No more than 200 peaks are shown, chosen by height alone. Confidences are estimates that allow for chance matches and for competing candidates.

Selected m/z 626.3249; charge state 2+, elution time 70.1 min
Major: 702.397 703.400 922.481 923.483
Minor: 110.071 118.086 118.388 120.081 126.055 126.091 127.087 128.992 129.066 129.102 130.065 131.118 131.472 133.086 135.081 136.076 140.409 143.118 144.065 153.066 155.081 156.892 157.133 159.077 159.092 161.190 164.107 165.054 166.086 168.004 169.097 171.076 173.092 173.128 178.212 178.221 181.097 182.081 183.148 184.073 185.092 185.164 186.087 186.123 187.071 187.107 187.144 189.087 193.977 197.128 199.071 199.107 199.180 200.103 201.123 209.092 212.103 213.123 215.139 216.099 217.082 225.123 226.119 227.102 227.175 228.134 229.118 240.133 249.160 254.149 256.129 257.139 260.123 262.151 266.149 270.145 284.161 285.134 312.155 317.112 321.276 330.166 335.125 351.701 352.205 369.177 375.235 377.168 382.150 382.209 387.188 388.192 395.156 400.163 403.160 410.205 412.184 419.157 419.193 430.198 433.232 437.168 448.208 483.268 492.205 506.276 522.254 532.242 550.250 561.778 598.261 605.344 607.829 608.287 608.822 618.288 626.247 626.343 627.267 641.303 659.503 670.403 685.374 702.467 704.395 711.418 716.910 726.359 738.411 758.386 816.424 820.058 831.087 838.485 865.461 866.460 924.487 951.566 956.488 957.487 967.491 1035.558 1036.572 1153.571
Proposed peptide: DTIGYPVMIRS [99%]
Modified residues: none; Formula: C55H90N14O17S; Calculated monoisotopic mass: 1250.6329 Da; Error: +1.9 ppm; Share of listed intensity explained: 51%; Backbone bonds with an ion: 8 of 10; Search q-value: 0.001; Protein match: Carbamoyl-phosphate synthase [ammonia], mitochondrial (CPS1, P31327); Residues whose order the peaks leave open: D1-T2, R10-S11
Labelled peaks: 136.076 [Imm-Y], 187.144 [internal TI-CO], 189.087 [a2], 197.128 [internal PV], 199.071 [b2-H2O], 215.139 [internal TI], 217.082 [b2], 262.151 [y2], 312.155 [b3-H2O], 330.166 [b3], 351.701 [y6^2+], 352.205 [y6^2+ 13C], 369.177 [b4-H2O], 375.235 [y3], 387.188 [b4], 388.192 [b4 13C], 433.232 [y7^2+], 506.276 [y4], 522.254 [a5], 532.242 [b5-H2O], 550.250 [b5], 605.344 [y5], 685.374 [y6-NH3], 702.397 [y6], 703.400 [y6 13C], 865.461 [y7], 866.460 [y7 13C], 922.481 [y8], 923.483 [y8 13C], 924.487 [y8 13C2], 1035.558 [y9]

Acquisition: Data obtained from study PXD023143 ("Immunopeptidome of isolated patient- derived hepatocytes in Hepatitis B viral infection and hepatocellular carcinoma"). Derived from Homo sapiens. Experimental condition: extract: HLA-I bound peptides (immunoprecipitation). No protease step here; the peptides were measured undigested. Precursors were fragmented using HCD; instrument: Orbitrap Fusion Lumos.